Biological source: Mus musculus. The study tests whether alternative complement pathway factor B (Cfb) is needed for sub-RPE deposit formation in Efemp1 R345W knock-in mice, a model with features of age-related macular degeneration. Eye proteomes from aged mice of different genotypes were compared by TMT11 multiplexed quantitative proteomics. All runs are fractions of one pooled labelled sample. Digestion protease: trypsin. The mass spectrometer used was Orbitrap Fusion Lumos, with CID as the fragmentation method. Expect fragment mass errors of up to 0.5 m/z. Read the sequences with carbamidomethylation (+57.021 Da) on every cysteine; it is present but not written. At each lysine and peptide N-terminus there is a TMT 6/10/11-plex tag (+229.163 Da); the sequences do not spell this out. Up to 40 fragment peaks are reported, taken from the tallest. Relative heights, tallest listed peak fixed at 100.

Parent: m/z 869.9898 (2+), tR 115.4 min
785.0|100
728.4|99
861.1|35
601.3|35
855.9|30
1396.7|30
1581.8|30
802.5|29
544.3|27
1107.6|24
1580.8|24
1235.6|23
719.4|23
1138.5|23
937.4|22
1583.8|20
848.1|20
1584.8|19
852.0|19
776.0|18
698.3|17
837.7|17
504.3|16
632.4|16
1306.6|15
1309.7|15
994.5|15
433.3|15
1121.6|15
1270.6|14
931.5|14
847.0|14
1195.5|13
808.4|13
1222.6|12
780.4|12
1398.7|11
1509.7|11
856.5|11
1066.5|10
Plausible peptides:
* LSSTW(kyn)EGIQAGK [90%]
Chemical formula: C71[13C]8H129N17[15N]2O24; Calculated mass: 1737.9667 Da; Mass error: -0.9 ppm; Share of listed intensity explained: 45%; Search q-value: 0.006; From protein: Transaldolase (Taldo1, Q93092); Position in protein: 143-154; Measured neutral mass: 1737.965 Da; Residues whose order the peaks leave open: G11-K12
Annotated peaks: 728.4 (y5-NH3) | 861.1 (parent-H2O++) | 1396.7 (y11) | 802.5 (y6) | 1107.6 (b8) | 1235.6 (b9) | 937.4 (b6) | 504.3 (y3) | 632.4 (y4) | 1306.6 (b10) | 1309.7 (y10) | 994.5 (b7) | 433.3 (y2) | 1121.6 (y8) | 931.5 (y7) | 808.4 (b5) | 1222.6 (y9) | 780.4 (a5)